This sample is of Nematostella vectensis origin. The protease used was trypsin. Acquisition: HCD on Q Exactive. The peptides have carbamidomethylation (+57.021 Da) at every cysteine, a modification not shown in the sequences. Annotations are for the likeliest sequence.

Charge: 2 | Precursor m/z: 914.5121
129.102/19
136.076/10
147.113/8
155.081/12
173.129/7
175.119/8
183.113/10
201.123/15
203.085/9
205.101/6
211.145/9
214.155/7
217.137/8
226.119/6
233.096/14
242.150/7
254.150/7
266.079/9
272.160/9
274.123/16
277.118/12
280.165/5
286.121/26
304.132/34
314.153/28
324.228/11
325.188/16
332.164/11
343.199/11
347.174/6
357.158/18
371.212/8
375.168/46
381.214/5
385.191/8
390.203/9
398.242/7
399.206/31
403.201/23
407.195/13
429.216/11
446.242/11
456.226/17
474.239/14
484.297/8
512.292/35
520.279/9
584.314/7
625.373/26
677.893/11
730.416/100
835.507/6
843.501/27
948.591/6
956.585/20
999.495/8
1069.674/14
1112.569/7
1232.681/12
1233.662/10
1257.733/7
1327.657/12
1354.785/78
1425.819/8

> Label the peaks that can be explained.
147.11 → y1
407.20 → y3
520.28 → y4
730.42 → y6
843.50 → y7
956.59 → y8
1069.67 → y9
1257.73 → y11
1354.79 → y12
677.89 → y12^2
1425.82 → y13
201.12 → b2
332.16 → b3
403.20 → b4
474.24 → b5
129.10 → y1-H2O
183.11 → b2-H2O
314.15 → b3-H2O
385.19 → b4-H2O
456.23 → b5-H2O
173.13 → a2
446.24 → a5
155.08 → int(PG)
203.09 → int(MA)
205.10 → int(TM-CO)
211.15 → int(IP)
226.12 → int(APG)
233.10 → int(TM)
274.12 → int(MAA)
286.12 → int(PGM)
304.13 → int(TMA)
324.23 → int(IIP)
357.16 → int(APGM)
375.17 → int(TMAA)
399.21 → int(PGML)
512.29 → int(PGMLI)
584.31 → int(PIIME)
625.37 → int(PGMLII)

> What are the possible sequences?
1. VTMAAPGMLIIPIIMEK (0.99)

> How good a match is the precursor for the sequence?
By calculation the m/z is 914.5109, which means an error of +1.3 ppm.

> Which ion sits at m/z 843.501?
m/z 843.501 = y7; the last 7 residues (IPIIMEK), charge 1+.

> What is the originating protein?
Sidoreflexin (NEMVEDRAFT_v1g246668, A7SPX2), residues 230 to 246.